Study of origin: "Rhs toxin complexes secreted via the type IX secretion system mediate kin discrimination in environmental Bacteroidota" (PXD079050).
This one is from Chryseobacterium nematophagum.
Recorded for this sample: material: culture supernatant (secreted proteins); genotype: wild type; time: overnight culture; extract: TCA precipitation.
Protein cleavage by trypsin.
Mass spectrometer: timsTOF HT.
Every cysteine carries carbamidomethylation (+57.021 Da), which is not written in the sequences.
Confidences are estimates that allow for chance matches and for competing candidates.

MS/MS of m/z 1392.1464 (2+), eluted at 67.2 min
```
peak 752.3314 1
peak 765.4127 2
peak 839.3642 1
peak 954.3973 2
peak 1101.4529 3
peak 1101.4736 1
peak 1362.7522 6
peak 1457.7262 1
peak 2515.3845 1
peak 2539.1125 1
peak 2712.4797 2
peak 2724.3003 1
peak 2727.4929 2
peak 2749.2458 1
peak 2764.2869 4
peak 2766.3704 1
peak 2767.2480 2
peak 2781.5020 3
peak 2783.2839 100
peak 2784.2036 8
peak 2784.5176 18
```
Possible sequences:
  GVADDFFSDFPQSSNQLYGYLEGVK (0.90)
Calculated mass: 2782.2762 Da; Cleavages seen: 6 of 24; Residues the ladder does not order: G1-F7, P11-Q12, S13-Y18, G19-K25
Explained peaks: 752.3314 (b7+); 765.4127 (y7+); 839.3642 (b8+); 954.3973 (b9+); 1101.4529 (b10+); 1457.7262 (y13+); 2539.1125 (y22-NH3+); 2783.2839 (precursor+)